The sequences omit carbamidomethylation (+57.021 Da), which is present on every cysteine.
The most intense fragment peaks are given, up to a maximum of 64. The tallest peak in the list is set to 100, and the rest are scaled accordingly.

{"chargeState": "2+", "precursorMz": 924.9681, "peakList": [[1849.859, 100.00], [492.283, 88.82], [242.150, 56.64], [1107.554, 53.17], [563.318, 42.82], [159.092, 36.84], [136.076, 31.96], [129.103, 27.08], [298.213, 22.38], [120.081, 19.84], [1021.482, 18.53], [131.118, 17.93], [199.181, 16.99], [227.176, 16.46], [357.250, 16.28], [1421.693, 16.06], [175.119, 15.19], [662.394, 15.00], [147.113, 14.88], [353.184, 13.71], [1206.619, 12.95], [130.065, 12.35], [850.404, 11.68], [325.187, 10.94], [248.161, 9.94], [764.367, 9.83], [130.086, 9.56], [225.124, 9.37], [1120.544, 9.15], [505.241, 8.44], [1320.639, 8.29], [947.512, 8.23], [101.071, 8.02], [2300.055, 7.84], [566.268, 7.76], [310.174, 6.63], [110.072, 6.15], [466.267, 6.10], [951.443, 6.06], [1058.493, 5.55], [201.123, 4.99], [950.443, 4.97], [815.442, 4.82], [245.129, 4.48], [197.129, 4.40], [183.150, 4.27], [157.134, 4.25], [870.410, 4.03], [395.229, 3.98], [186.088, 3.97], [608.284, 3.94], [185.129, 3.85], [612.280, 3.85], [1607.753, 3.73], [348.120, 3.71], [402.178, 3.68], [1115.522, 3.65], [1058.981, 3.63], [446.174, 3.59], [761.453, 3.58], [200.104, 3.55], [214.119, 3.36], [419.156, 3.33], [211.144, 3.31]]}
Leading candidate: IQWTNVCDAVVAPFTK
Match probability: 0.99
Modified residues: only the fixed ones
Calculated mass: 1847.9240 Da
Precursor mass error: -1.3 ppm
Bond coverage: 12 of 15
Taxon: Trypanosoma brucei
Measured neutral mass: 1847.922 Da
Order not fixed by the main ion series: I1-Q2, T4-N5, D8-A9
Labelled peaks: 101.071 imm. Q, 120.081 imm. F, 129.103 y1-H2O, 130.086 y1-NH3, 147.113 y1, 159.092 imm. W, 214.119 int(NV), 225.124 b2-NH3, 242.150 b2, 245.129 int(PF), 248.161 y2, 395.229 y3, 402.178 int(WTN), 446.174 int(VCDA), 492.283 y4, 563.318 y5, 662.394 y6, 761.453 y7, 947.512 y9, 1107.554 y10, 1206.619 y11, 1421.693 y13

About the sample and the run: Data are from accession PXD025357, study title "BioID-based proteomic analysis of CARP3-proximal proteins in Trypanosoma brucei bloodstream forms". The sample derives from Trypanosoma brucei. Experimental condition: material: cells; time: bloodstream form. Peptides were generated by digestion with trypsin. MS used: Q Exactive. Where isotope peaks gave a fragment's charge, it was converted to its singly charged m/z.